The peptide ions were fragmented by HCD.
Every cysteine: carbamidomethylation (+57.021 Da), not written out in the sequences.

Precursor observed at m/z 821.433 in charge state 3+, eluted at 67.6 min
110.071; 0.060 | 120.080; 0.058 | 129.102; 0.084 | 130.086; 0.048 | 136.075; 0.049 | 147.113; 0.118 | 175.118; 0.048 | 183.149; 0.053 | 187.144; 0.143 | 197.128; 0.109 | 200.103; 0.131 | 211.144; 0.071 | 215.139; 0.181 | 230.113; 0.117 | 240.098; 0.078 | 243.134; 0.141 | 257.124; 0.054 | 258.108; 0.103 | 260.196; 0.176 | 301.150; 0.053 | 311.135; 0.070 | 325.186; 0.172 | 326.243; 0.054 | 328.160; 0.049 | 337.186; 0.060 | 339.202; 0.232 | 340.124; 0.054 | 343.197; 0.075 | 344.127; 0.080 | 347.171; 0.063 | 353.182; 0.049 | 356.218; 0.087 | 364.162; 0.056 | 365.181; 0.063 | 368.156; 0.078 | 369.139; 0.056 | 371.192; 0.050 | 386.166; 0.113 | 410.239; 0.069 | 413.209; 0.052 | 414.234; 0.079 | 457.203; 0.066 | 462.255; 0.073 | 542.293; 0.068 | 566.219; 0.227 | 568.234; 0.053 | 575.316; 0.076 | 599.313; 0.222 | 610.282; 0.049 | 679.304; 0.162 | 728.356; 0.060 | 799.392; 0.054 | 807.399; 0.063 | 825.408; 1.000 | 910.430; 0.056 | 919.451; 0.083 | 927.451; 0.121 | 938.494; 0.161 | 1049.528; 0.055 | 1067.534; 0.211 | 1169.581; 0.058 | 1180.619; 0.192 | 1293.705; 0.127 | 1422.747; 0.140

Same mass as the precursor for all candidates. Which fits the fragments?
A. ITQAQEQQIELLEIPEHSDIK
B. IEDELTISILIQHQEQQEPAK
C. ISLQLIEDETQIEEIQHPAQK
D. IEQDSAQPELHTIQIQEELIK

Answer: A
Matches (b and y ions) = 19 for A, 2 for B, 1 for C and 5 for D.

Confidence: near certain, 99%
Identified fragments: 825.408 is y7; 566.219 is internal PEHSD; 599.313 is y5; 1067.534 is y9; 1180.619 is y10; 215.139 is b2; 260.196 is y2; 325.186 is b3-H2O; 679.304 is internal PEHSDI; 938.494 is y8; 187.144 is a2; 243.134 is internal IE; 1422.747 is y12; 200.103 is internal QA; 1293.705 is y11; 927.451 is b8; 147.113 is y1; 230.113 is internal TQ; 386.166 is internal QEQ; 197.128 is b2-H2O; 258.108 is internal QE; 356.218 is internal IEL; 129.102 is y1-H2O; 414.234 is b4; 240.098 is internal QE-H2O; 368.156 is internal QEQ-H2O; 343.197 is b3; 462.255 is y4; 211.144 is internal IP; 542.293 is b5; 457.203 is internal QAQE; 807.399 is y7-H2O; 728.356 is y6; 110.071 is imm. H; 1169.581 is b10; 910.430 is b8-NH3; 364.162 is internal PEH; 1049.528 is y9-H2O; 257.124 is internal QQ; 799.392 is b7; 340.124 is internal HSD; 301.150 is internal TQA; 183.149 is internal IP-CO; 413.209 is y7²⁺; 371.192 is internal QIE; 328.160 is internal QAQ; 353.182 is internal QIE-H2O; 130.086 is y1-NH3